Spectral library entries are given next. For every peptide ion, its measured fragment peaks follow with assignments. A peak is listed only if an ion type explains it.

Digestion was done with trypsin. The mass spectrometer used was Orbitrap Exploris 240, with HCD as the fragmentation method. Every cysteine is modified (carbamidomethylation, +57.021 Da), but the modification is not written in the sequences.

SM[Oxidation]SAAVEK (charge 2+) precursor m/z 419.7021
102.055	16	imm E
129.102	41	y1-H2O
130.087	26	y1-NH3
147.113	51	y1
171.076	37	b2-CH4SO
230.113	40	int. SAA
235.075	30	b2
258.143	34	y2-H2O
259.151	8	y5++
276.157	33	y2
304.100	8	b3-H2O
329.184	10	int. SAAV
375.224	21	y3
387.705	33	precursor-CH4SO++
446.261	27	y4
517.298	16	y5
586.323	17	y6-H2O
604.330	100	y6
Certainty: high

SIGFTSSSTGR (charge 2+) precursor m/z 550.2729
120.081	13	imm F
173.129	100	a2
175.119	9	y1
201.124	24	b2
507.254	10	y5
594.286	20	y6
695.334	38	y7
842.403	9	y8
881.411	7	y9-H2O
899.421	85	y9
Certainty: high

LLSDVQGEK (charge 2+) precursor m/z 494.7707
129.102	27	y1-H2O
130.087	9	y1-NH3
147.113	21	y1
199.181	80	a2
227.176	18	b2
258.147	5	y2-H2O
315.130	5	int. QGE
333.178	27	y3
443.227	6	y4-H2O
444.210	11	y4-NH3
461.234	12	y4
560.306	21	y5
675.329	12	y6
762.364	100	y7
857.431	8	y8-H2O
875.446	31	y8
Certainty: high

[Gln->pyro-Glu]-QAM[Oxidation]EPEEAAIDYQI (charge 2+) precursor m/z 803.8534
242.151	46	y2-H2O
243.134	32	y2-NH3
260.161	19	y2
300.157	12	int. AID
330.112	100	b3
338.134	8	int. EPE-H2O
356.146	65	int. EPE
395.159	9	b4-CH4SO
406.201	8	y3-NH3
427.183	53	int. PEEA
459.152	28	b4
498.217	39	int. PEEAA
611.301	13	int. PEEAAI
685.257	15	b6
796.280	9	b7-H2O
814.294	22	b7
885.330	21	b8
956.368	8	b9
Certainty: high

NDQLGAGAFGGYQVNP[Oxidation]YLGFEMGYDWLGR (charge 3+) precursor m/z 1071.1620
230.078	16	b2
232.141	40	y2
244.093	17	int. DQ
292.130	17	int. YQ
345.228	14	y3
358.136	82	b3
471.220	36	b4
528.244	16	b5
531.308	53	y4
582.260	16	b6-NH3
599.284	17	b6
646.330	23	y5
656.314	17	b7
710.319	21	b8-NH3
727.345	19	b8
809.392	25	y6
857.375	32	b9-NH3
866.415	67	y7
874.414	18	b9
970.449	13	b11-H2O
988.468	22	b11
997.456	41	y8
1022.484	16	y17-NH3++
1126.511	35	y9
1273.588	26	y10
1279.564	13	b13
1330.592	100	y11
1443.696	38	y12
1475.682	17	b15-NH3
1492.706	18	b15
1719.821	25	y14
Certainty: high